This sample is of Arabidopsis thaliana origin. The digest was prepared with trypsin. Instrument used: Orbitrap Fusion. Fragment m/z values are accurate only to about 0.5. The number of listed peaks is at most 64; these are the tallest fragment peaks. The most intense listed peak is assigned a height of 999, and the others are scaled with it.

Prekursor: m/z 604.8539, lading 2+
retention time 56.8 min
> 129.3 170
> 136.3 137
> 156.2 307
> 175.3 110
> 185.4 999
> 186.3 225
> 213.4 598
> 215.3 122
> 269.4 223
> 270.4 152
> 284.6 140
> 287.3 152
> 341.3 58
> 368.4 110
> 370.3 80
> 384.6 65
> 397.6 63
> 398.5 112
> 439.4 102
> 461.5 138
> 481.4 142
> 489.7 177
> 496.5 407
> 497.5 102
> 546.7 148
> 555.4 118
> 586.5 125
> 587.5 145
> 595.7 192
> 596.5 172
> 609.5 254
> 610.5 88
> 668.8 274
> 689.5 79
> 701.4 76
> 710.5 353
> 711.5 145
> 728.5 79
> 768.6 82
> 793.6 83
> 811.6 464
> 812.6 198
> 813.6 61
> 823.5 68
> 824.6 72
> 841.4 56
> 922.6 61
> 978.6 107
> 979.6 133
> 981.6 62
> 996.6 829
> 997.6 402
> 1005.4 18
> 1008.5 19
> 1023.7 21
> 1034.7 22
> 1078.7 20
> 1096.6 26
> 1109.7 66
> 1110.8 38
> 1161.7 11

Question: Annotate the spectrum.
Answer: 156.2 is y1, 269.4 is y2, 368.4 is y3, 439.4 is y4, 496.5 is y5, 609.5 is y6, 710.5 is y7, 811.6 is y8, 996.6 is y10, 1109.7 is y11, 555.4 is y11^2, 213.4 is b2, 270.4 is b3, 398.5 is b4, 793.6 is y8-18, 397.6 is y8-18^2, 461.5 is y9-18^2, 978.6 is y10-18, 979.6 is y10-17, 481.4 is b5-18, 823.5 is b9-18, 824.6 is b9-17, 185.4 is a2, 370.3 is a4, 497.5 is y5 isotope, 610.5 is y6 isotope, 711.5 is y7 isotope, 812.6 is y8 isotope, 997.6 is y10 isotope, 1110.8 is y11 isotope

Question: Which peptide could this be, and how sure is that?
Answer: VLGQTTIGAVLH (confidence 99%)

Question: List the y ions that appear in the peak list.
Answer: y1, y2, y3, y4, y5, y6, y7, y8, y10 and y11.